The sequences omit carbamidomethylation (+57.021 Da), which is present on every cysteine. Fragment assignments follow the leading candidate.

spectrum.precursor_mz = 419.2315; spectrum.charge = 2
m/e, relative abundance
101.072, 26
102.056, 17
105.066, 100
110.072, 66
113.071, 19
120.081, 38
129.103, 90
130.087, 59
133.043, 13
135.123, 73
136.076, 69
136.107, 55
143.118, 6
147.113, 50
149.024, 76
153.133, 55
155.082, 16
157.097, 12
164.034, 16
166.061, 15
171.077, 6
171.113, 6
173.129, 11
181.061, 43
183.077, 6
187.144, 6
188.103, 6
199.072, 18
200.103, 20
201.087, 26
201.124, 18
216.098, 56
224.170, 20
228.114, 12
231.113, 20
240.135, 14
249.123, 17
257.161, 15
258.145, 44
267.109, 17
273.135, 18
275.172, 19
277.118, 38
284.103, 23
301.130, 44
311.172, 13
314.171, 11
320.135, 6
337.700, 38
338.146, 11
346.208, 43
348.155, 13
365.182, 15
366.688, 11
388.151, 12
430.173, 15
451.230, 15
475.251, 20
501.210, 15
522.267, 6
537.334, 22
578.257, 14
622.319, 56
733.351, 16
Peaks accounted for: 153.133 [y1]; 224.170 [y2]; 537.334 [y5]; 337.700 [y6++]; 301.130 [b2]; 430.173 [b3]; 501.210 [b4]; 135.123 [y1-H2O]; 136.107 [y1-NH3]; 273.135 [a2]; 314.171 [EAL internal]; 320.135 [HEA-H2O internal]; 338.146 [HEA internal]; 451.230 [HEAL internal]; 102.056 [immonium E]; 110.072 [immonium H]; 136.076 [immonium Y]
Peptide call: YHEALAK[+6.0201] - almost certain
Chemical formula: C32[13C]6H58N10O11; Precursor error: -0.4 ppm; Matched intensity: 32%; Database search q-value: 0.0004; Protein match: Superoxide dismutase [Mn], mitochondrial (Sod2, P09671); Organism: Mus musculus; Residues the ladder does not order: none

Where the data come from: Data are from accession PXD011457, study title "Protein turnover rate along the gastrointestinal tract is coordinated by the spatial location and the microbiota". The origin of the sample is Mus musculus. Sample details: treatment: germ-free. Protease for the digest: trypsin. Note that fragmentation was by HCD.